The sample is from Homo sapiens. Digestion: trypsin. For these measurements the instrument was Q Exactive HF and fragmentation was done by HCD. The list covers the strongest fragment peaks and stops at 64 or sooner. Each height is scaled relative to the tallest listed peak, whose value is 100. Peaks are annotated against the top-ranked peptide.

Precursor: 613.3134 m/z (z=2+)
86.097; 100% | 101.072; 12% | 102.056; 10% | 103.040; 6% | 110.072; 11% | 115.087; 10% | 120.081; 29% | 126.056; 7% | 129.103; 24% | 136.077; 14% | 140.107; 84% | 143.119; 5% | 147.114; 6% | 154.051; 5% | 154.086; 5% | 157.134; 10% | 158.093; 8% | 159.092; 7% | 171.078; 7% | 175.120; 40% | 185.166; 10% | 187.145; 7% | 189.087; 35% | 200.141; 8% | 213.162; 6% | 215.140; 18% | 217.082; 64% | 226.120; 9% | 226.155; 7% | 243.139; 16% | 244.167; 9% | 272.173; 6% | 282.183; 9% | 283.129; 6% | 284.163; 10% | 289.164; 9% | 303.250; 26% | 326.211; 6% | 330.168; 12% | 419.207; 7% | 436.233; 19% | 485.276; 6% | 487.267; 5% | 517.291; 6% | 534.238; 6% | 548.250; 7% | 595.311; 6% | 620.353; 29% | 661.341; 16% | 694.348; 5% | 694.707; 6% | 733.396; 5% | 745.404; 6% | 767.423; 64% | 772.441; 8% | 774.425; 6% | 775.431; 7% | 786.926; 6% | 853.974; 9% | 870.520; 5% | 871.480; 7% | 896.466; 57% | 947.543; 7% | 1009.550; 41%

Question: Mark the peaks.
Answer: 86.097 -> imm(L/I), 217.082 -> b2, 767.423 -> y5, 896.466 -> y6, 1009.550 -> y7, 175.120 -> y1, 189.087 -> a2, 620.353 -> y4, 120.081 -> imm(F), 436.233 -> y3, 330.168 -> b3, 102.056 -> imm(E), 289.164 -> y2, 158.093 -> y1-NH3, 419.207 -> y3-NH3

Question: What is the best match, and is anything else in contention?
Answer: SELEFK[+56.0262]FNR [90%]